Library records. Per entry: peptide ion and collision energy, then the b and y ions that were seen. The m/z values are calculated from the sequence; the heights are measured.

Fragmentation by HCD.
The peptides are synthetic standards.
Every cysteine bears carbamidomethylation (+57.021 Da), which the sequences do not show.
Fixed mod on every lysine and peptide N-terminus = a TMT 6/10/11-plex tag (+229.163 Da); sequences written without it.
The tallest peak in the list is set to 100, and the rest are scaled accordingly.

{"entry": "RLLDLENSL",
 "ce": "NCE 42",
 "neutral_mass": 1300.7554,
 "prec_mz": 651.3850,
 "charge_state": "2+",
 "ions": [[132.102,8,"y1"],[219.134,12,"y2"],[364.237,100,"b4²⁺"],[386.271,7,"b1"],[420.779,8,"b5²⁺"],[485.300,28,"b6²⁺"],[499.355,2,"b2"],[542.322,22,"b7²⁺"],[585.838,3,"b8²⁺"],[612.439,4,"b3"],[727.466,26,"b4"],[840.550,5,"b5"],[969.593,7,"b6"],[1083.636,4,"b7"]]}

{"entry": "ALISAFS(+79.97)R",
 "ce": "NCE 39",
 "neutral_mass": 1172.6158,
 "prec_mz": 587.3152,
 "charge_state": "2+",
 "ions": [[175.119,42,"y1"],[301.207,81,"b1"],[414.291,96,"b2"],[527.375,75,"b3"],[614.407,100,"b4"],[685.445,72,"b5"],[832.513,10,"b6"]]}

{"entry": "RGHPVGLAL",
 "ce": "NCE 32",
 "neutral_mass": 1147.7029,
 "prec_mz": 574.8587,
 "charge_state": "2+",
 "ions": [[132.102,3,"y1"],[203.139,8,"y2"],[339.206,8,"b4²⁺"],[373.245,1,"y4"],[386.271,4,"b1"],[388.740,41,"b5²⁺"],[417.251,54,"b6²⁺"],[443.293,3,"b2"],[473.793,100,"b7²⁺"],[509.311,94,"b8²⁺"],[569.366,14,"y6"],[580.352,29,"b3"],[706.425,1,"y7"],[763.446,1,"y8"],[776.473,3,"b5"],[833.494,4,"b6"],[946.578,4,"b7"]]}

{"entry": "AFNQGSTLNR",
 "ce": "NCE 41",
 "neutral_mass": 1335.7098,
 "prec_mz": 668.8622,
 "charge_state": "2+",
 "ions": [[175.119,100,"y1"],[289.162,9,"y2"],[301.207,41,"b1"],[402.246,7,"y3"],[448.276,22,"b2"],[562.319,25,"b3"],[647.347,15,"y6"],[690.377,16,"b4"],[747.399,12,"b5"],[834.431,15,"b6"],[889.449,12,"y8"],[935.478,13,"b7"],[1036.517,13,"y9"]]}